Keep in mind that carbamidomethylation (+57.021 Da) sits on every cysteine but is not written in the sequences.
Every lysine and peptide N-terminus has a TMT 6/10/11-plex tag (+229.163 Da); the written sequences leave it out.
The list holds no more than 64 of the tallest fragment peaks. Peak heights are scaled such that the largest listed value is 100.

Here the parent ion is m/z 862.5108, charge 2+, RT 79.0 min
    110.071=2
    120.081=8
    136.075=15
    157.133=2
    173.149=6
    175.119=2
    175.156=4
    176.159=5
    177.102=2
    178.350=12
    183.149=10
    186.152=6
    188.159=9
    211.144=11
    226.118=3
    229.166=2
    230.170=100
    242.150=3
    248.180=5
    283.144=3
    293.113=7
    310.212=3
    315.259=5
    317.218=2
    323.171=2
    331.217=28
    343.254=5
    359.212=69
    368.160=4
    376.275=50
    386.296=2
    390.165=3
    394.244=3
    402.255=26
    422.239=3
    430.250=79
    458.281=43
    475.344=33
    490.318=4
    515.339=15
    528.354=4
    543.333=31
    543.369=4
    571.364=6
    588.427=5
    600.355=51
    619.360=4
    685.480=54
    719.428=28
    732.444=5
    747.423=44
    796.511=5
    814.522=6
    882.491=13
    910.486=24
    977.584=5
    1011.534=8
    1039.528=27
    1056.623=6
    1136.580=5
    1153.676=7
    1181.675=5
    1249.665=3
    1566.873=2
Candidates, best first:
  EAIGFYEPIVK - strong, 90%
Modifications: only the fixed ones; Calculated monoisotopic mass: 1722.9962 Da; Backbone bonds with an ion: 10 of 10; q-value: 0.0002; Measured neutral mass: 1723.007 Da; Residues whose order the peaks leave open: none
Fragment assignments: 376.275 y(1), 475.344 y(2), 588.427 y(3), 685.480 y(4), 814.522 y(5), 977.584 y(6), 1181.675 y(8), 359.212 b(1), 430.250 b(2), 543.333 b(3), 600.355 b(4), 747.423 b(5), 910.486 b(6), 1039.528 b(7), 1136.580 b(8), 1249.665 b(9), 796.511 y(5)-18, 331.217 a(1), 402.255 a(2), 515.339 a(3), 719.428 a(5), 882.491 a(6), 1011.534 a(7), 183.149 PI-28 internal, 211.144 PI internal, 242.150 AIG internal, 293.113 YE internal, 310.212 PIV internal, 368.160 GFY internal, 390.165 YEP internal, 120.081 imm(F), 136.075 imm(Y), 230.170 cleaved tag

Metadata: Species in the dataset: Homo sapiens and Mus musculus. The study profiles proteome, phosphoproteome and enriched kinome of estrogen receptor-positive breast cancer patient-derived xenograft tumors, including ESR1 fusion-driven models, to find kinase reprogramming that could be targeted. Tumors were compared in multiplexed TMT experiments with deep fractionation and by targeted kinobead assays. The sample: material: patient-derived xenograft tumor; clinical group: ER-positive breast cancer; fraction: 04. The peptides come from proteins digested with trypsin. Fragmentation by HCD; spectra measured on LTQ Orbitrap.